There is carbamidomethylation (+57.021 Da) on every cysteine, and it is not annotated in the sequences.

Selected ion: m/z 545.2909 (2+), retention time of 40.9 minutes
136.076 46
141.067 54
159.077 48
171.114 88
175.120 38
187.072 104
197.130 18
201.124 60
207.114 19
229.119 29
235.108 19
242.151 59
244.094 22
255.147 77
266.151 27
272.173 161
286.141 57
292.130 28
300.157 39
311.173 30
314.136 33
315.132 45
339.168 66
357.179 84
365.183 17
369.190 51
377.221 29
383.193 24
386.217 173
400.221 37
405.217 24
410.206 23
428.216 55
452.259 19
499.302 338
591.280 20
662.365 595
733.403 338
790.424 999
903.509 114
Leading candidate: ADLGAYLNPR (prob. 0.99)
Formula: C48H76N14O15 | Calculated mass: 1088.5615 Da | Protein: Sialidase-2 (NEU2, Q9Y3R4)
Fragment ions: Imm-Y (136.076), a2 (159.077), LG internal (171.114), y1 (175.120), b2 (187.072), DL-CO internal (201.124), AY-CO internal (207.114), DL internal (229.119), AY internal (235.108), LGA internal (242.151), y2-NH3 (255.147), y2 (272.173), DLG internal (286.141), GAY internal (292.130), b3 (300.157), b4-H2O (339.168), b4 (357.179), y3-NH3 (369.190), y3 (386.217), a5 (400.221), LGAY internal (405.217), b5-H2O (410.206), b5 (428.216), y8^2+ (452.259), y4 (499.302), b6 (591.280), y5 (662.365), y6 (733.403), y7 (790.424), y8 (903.509)

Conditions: The sample was prepared from Homo sapiens. Protease: trypsin. Fragmentation by HCD.